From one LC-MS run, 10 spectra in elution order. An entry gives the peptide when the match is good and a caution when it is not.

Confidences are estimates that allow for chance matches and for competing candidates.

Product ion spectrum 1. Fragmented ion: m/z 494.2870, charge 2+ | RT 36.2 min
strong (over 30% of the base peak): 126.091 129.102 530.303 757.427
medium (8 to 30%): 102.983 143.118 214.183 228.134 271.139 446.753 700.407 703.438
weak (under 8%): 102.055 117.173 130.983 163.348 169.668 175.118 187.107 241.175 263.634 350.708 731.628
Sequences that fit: unidentified

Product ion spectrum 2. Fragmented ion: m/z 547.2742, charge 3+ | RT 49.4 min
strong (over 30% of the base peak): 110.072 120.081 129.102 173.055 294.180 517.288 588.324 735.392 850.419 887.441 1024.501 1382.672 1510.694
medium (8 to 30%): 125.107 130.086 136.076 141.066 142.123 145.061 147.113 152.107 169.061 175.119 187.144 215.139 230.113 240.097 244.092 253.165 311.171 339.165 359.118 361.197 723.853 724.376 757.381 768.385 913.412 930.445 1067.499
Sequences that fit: no confident match

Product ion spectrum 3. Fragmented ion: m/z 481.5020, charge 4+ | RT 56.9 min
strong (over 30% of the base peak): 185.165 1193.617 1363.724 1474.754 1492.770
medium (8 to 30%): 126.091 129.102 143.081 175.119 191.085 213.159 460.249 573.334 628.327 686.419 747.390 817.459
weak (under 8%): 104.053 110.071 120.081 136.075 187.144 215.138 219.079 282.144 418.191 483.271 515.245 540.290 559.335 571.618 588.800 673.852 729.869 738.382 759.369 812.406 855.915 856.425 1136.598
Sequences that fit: no peptide assigned

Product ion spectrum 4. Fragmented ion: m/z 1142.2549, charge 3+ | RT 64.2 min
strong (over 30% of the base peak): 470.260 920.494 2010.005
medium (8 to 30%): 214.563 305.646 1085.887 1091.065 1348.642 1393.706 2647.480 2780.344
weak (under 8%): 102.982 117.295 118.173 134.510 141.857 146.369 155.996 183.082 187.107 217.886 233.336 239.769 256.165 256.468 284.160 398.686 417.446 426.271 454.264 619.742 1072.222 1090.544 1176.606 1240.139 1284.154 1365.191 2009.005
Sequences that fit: unassigned

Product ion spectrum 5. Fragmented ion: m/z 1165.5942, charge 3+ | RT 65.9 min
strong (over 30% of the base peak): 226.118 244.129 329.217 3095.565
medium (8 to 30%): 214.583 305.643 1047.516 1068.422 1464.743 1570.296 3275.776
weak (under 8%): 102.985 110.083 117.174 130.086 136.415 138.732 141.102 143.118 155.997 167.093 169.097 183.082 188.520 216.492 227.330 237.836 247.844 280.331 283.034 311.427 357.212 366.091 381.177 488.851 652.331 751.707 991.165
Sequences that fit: no peptide assigned

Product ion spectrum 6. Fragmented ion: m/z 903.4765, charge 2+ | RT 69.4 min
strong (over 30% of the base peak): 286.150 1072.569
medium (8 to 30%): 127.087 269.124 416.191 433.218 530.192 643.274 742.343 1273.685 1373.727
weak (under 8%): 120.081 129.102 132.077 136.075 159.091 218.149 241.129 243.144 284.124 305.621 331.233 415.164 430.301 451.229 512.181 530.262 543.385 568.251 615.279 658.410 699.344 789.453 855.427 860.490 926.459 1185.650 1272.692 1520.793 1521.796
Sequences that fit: unidentified

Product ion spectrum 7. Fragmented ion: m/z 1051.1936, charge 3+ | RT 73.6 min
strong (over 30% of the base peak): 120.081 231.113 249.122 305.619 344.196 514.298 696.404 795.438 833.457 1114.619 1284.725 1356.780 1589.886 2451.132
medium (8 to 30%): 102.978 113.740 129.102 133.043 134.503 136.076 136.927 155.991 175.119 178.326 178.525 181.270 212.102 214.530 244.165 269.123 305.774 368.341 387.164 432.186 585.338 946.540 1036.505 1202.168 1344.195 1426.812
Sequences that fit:
#1 FTLC[Carbamidomethyl]PNGYYFAIDPNGYVLLHPNLQPK (low, 60%)
Ion assignments: imm(F) 120.081, y1-H2O 129.102, imm(C(cam)) 133.043, imm(Y) 136.076, b2-H2O 231.113, y2 244.165, b2 249.122, int PNG 269.123, b3-H2O 344.196, int PNGY 432.186, y6 696.404, y14²⁺ 795.438, y7 833.457, y8 946.540, y14 1589.886

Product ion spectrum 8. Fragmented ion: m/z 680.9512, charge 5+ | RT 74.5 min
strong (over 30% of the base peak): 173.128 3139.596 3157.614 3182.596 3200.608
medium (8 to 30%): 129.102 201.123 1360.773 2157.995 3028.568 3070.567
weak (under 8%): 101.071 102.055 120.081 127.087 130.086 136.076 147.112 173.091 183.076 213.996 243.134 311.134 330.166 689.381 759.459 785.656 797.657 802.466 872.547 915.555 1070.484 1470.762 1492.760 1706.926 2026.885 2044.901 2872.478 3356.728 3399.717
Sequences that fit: unknown

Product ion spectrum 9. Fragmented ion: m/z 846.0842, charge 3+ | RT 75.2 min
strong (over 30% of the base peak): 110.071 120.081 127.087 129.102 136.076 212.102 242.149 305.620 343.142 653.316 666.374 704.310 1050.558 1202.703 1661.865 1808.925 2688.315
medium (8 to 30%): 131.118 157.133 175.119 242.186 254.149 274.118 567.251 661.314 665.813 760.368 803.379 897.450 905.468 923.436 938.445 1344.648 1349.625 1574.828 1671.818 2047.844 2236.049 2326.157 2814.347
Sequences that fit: unknown

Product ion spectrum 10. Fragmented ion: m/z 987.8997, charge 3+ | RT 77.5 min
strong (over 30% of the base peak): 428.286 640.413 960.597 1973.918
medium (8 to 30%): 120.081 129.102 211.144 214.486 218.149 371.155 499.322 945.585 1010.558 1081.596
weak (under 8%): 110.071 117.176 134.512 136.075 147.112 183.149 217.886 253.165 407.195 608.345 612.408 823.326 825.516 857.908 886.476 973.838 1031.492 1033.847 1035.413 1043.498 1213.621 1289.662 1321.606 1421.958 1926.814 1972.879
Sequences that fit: unidentified

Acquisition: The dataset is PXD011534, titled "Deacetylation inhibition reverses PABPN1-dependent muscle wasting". Taxon: Mus musculus. Recorded for this sample: genotype: PABPN1 knockdown (shRNA); extract: acetyl-lysine peptide enrichment. Cleavage enzyme: trypsin. The data come from Q Exactive.